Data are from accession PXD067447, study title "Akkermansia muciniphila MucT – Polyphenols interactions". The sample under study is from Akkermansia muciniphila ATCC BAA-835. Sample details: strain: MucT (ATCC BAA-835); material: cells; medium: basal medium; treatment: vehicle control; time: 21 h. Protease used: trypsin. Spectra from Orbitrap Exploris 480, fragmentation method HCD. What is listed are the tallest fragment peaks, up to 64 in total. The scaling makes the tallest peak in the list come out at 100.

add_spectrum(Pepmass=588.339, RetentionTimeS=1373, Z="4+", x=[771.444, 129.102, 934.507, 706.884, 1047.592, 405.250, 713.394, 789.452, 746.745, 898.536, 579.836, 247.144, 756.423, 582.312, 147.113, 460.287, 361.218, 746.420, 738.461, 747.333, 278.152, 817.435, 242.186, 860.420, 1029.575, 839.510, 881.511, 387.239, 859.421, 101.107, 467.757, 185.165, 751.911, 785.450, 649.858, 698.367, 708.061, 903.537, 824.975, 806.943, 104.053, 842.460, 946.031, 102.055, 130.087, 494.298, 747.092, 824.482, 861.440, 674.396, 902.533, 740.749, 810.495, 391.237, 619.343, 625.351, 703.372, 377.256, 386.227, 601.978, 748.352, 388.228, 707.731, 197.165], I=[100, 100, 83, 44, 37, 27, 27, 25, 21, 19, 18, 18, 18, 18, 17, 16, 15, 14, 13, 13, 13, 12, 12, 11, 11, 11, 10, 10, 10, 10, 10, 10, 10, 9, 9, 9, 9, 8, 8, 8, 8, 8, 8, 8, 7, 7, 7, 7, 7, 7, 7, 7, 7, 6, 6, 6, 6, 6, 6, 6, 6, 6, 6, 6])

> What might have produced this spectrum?
IVNRIAATVNGRPITANEVSVR
Certainty: very high, 99%

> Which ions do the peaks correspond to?
102.055 [Imm-E], 185.165 [a2+], 361.218 [y3+], 460.287 [y4+], 649.858 [y12++], 698.367 [y13-NH3++], 703.372 [y6+], 706.884 [y13++], 713.394 [y20+++], 738.461 [b7+], 746.420 [y21+++], 756.423 [y14++], 806.943 [y15++], 824.482 [b16++], 839.510 [b8+], 842.460 [y16++], 881.511 [b17++], 934.507 [y18++], 946.031 [b18++]
Probably mixed in: KLYPSPVLMK, charge 2, m/z 588.35; its peaks: 147.113 [y1+], 242.186 [b2+], 278.152 [y2+], 391.237 [y3+], 405.250 [b3+], 771.444 [y7+], 785.450 [b7+], 898.536 [b8+], 1029.575 [b9+], 1047.592 [y9+]